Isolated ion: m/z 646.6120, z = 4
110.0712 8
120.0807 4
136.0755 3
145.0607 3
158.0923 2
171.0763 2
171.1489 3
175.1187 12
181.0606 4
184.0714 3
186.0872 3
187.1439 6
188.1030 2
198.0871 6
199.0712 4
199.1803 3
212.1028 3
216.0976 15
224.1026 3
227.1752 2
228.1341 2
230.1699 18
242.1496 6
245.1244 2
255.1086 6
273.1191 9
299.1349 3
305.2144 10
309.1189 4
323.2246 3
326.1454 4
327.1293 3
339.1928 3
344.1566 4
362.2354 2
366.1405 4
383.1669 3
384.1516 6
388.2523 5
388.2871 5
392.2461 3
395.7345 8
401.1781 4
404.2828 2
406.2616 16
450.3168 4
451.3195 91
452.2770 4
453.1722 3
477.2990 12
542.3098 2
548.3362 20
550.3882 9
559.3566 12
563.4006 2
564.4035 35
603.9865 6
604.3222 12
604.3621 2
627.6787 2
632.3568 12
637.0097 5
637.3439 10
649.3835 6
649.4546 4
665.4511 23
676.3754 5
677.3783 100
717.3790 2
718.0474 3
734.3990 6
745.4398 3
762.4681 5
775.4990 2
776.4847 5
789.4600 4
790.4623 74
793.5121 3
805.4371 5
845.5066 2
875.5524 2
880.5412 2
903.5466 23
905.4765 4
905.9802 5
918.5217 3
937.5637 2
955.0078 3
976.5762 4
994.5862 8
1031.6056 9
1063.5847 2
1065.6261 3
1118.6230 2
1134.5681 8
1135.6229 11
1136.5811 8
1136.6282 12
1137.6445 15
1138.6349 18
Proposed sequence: [+304.2071]-TAAELLQSQGSQAGGSQTLK[+304.2071]
Match probability: 0.99
Alternatives: n/a
Formula: C97[13C]14H189N27[15N]4O38
Theoretical neutral mass: 2582.4161 Da
Matched intensity: 61%
Source protein: Septin-6 (SEPTIN6, Q14141)
Organism: Homo sapiens
Order taken from the database: S8-Q12
Annotated peaks:
  451.32 y1
  564.40 y2
  665.45 y3
  793.51 y4
  880.54 y5
  937.56 y6
  994.59 y7
  1065.63 y8
  406.26 b1
  477.30 b2
  548.34 b3
  677.38 b4
  790.46 b5
  903.55 b6
  1031.61 b7
  775.50 y4-H2O
  776.48 y4-NH3
  388.25 y4-H2O²⁺
  976.58 y7-H2O
  649.38 a4
  762.47 a5
  875.55 a6
  145.06 int GS
  158.09 int QG-CO
  186.09 int QG
  188.10 int QS-CO
  198.09 int QS-H2O
  199.18 int LL-CO
  216.10 int QS
  227.18 int LL
  242.15 int LQ
  255.11 int SQG-H2O
  273.12 int SQG
  326.15 int QSQ-H2O
  344.16 int QSQ
  401.18 int QSQG
  305.21 tag ion

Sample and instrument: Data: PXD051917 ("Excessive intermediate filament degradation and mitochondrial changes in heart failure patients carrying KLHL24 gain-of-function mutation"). The biological source of the sample is Homo sapiens. For digestion, trypsin was used. Acquired on Orbitrap Exploris 480 with HCD.